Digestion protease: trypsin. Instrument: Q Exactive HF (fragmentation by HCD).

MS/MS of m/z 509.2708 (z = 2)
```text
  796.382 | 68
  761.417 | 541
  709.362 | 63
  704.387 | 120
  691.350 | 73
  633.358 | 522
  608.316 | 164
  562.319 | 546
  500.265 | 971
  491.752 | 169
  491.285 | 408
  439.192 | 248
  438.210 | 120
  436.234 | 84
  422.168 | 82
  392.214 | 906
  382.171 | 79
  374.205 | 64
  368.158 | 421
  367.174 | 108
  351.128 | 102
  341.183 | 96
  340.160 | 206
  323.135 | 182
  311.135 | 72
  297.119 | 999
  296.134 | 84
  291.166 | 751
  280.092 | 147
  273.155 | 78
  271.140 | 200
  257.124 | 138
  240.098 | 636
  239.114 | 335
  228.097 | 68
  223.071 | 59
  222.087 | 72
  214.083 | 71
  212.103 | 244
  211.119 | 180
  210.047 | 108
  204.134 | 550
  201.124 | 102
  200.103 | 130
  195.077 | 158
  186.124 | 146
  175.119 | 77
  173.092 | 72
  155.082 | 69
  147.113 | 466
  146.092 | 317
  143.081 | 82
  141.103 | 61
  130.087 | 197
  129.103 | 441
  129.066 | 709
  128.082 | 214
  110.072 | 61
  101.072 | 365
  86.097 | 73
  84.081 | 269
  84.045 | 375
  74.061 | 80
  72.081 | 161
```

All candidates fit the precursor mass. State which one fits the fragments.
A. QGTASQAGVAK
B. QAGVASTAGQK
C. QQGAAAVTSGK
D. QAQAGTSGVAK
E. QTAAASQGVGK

Option C.

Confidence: confident
What each peak is: 72.08 Imm-V; 74.06 Imm-T; 84.05 Imm-Q-NH3; 84.08 Imm-K-NH3; 101.07 a1+; 129.07 int(GA); 129.10 y1-H2O+; 130.09 y1-NH3+; 143.08 int(AA); 147.11 y1+; 186.12 y2-H2O+; 200.10 int(GAA); 201.12 int(VT); 204.13 y2+; 239.11 b2-H2O+; 240.10 b2-NH3+; 257.12 b2+; 271.14 int(GAAA); 273.16 y3-H2O+; 291.17 y3+; 296.13 b3-H2O+; 297.12 b3-NH3+; 367.17 b4-H2O+; 368.16 b4-NH3+; 374.21 y4-H2O+; 392.21 y4+; 436.23 y10-H2O++; 438.21 b5-H2O+; 439.19 b5-NH3+; 491.29 y5+; 500.27 precursor-H2O++; 562.32 y6+; 608.32 b7-H2O+; 633.36 y7+; 709.36 b8-H2O+; 761.42 y9+